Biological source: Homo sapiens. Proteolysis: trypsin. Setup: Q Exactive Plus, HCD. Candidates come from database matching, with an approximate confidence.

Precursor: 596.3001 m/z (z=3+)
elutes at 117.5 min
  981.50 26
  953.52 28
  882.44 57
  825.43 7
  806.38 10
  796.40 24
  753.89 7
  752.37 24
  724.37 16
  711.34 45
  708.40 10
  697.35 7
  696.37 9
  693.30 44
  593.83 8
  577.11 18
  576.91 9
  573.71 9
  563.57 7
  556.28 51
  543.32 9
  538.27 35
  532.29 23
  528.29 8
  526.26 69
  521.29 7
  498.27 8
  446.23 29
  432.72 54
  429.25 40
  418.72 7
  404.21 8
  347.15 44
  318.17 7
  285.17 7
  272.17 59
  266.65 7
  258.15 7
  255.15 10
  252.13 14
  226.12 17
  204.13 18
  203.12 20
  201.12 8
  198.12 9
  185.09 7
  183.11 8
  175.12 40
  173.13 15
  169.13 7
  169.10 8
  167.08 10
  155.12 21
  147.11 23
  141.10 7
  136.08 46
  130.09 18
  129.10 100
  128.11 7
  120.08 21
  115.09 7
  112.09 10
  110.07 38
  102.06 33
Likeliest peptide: RGAPSSPATGVLPS(+79.97)PQGK (prob. 99%)
Monoisotopic mass: 1785.8775 Da
Mass error: +0.6 ppm
Taxon: Homo sapiens
Residues whose order the peaks leave open: R1-A3, P4-S6, P7-A8, P13-S14, P15-Q16
Ions assigned:
  981.50 26 unknown
  953.52 28 unknown
  882.44 57 b10
  825.43 7 b9
  806.38 10 y7
  796.40 24 unknown
  753.89 7 unknown
  752.37 24 unknown
  724.37 16 b8
  711.34 45 unknown
  708.40 10 y7-H3PO4
  697.35 7 unknown
  696.37 9 a8
  693.30 44 y6
  593.83 8 unknown
  577.11 18 unknown
  576.91 9 unknown
  573.71 9 unknown
  563.57 7 unknown
  556.28 51 b6
  543.32 9 unknown
  538.27 35 b6-H2O
  532.29 23 unknown
  528.29 8 a6
  526.26 69 unknown
  521.29 7 unknown
  498.27 8 y5-H3PO4
  446.23 29 unknown
  432.72 54 b10-H2O++
  429.25 40 y4
  418.72 7 unknown
  404.21 8 b9-H2O++
  347.15 44 y6++
  318.17 7 b7-H2O++
  285.17 7 b3
  272.17 59 unknown
  266.65 7 unknown
  258.15 7 int(TGV)
  255.15 10 unknown
  252.13 14 unknown
  226.12 17 int(GAP)
  204.13 18 y2
  203.12 20 unknown
  201.12 8 unknown
  198.12 9 unknown
  185.09 7 unknown
  183.11 8 unknown
  175.12 40 unknown
  173.13 15 unknown
  169.13 7 unknown
  169.10 8 unknown
  167.08 10 unknown
  155.12 21 unknown
  147.11 23 y1
  141.10 7 unknown
  136.08 46 unknown
  130.09 18 y1-NH3
  129.10 100 y1-H2O
  128.11 7 unknown
  120.08 21 unknown
  115.09 7 unknown
  112.09 10 immonium R-NH3
  110.07 38 unknown
  102.06 33 unknown